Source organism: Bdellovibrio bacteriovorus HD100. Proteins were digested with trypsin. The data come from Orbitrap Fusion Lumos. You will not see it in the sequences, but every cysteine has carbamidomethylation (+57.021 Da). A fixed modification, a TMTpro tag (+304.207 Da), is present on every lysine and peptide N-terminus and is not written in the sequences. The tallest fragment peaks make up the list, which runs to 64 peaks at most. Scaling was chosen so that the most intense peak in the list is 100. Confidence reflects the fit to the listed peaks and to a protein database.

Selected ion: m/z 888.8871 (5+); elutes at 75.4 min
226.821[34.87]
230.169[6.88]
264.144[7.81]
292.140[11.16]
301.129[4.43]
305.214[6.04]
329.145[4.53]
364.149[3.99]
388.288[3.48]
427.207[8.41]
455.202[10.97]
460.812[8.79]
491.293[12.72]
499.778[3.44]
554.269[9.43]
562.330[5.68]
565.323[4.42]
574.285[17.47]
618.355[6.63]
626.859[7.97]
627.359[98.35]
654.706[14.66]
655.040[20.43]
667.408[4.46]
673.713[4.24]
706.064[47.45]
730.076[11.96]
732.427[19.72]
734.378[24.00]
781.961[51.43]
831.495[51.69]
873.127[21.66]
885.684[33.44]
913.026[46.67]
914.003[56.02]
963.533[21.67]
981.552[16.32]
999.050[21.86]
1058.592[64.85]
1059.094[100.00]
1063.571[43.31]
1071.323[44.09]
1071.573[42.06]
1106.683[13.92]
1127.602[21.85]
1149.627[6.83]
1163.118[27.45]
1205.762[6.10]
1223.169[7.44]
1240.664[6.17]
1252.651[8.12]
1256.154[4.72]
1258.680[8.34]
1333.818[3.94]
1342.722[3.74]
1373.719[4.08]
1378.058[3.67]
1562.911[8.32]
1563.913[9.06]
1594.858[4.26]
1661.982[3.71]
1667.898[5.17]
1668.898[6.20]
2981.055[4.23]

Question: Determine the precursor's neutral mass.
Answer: 4439.399 Da, the result of (m/z minus 1.00728) times 5.

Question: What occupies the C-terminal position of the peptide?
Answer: Arginine, symbol R.

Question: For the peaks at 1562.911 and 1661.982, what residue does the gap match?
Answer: Delta = 99.071; match: valine (V) (residue mass 99.068).

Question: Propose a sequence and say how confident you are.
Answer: WAGDSKPLTFDVAEQAPGHYVGTAQVGETVIKR
Confidence in the match: very high, 99%

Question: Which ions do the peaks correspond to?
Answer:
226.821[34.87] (?)
230.169[6.88] (?)
264.144[7.81] (?)
292.140[11.16] (internal-PGH)
301.129[4.43] (internal-HY)
305.214[6.04] (intact tag)
329.145[4.53] (internal-AEQ)
364.149[3.99] (internal-TFD)
388.288[3.48] (?)
427.207[8.41] (?)
455.202[10.97] (internal-PGHY)
460.812[8.79] (y5++)
491.293[12.72] (b1)
499.778[3.44] (?)
554.269[9.43] (internal-PGHYV)
562.330[5.68] (b2)
565.323[4.42] (?)
574.285[17.47] (internal-PLTFD)
618.355[6.63] (b6-H2O++)
626.859[7.97] (?)
627.359[98.35] (b6++)
654.706[14.66] (y15+++)
655.040[20.43] (y15+++ M+1)
667.408[4.46] (y9++)
673.713[4.24] (y16+++)
706.064[47.45] (y17+++)
730.076[11.96] (?)
732.427[19.72] (b8++)
734.378[24.00] (b4)
781.961[51.43] (y12++)
831.495[51.69] (y13++)
873.127[21.66] (?)
885.684[33.44] (?)
913.026[46.67] (y14++)
914.003[56.02] (b11++)
963.533[21.67] (b12++)
981.552[16.32] (y15++)
999.050[21.86] (b13++)
1058.592[64.85] (y17++)
1059.094[100.00] (y17++ M+1)
1063.571[43.31] (b14++)
1071.323[44.09] (?)
1071.573[42.06] (?)
1106.683[13.92] (y7)
1127.602[21.85] (b15++)
1149.627[6.83] (y19-NH3++)
1163.118[27.45] (b16++)
1205.762[6.10] (?)
1223.169[7.44] (?)
1240.664[6.17] (?)
1252.651[8.12] (?)
1256.154[4.72] (?)
1258.680[8.34] (?)
1333.818[3.94] (y9)
1342.722[3.74] (?)
1373.719[4.08] (?)
1378.058[3.67] (?)
1562.911[8.32] (y12)
1563.913[9.06] (y12 M+1)
1594.858[4.26] (?)
1661.982[3.71] (y13)
1667.898[5.17] (?)
1668.898[6.20] (?)
2981.055[4.23] (?)

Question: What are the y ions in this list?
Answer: y5, y7, y9, y12, y13, y14, y15, y16 and y17.

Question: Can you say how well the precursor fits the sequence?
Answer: m/z calculated: 888.8885. Resulting error: -1.5 ppm.

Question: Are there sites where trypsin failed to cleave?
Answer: Cleavage did not occur after K32; the total is 1.

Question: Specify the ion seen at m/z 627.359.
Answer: That peak, m/z 627.359, is b6++: the first 6 residues (WAGDSK), charge 2+.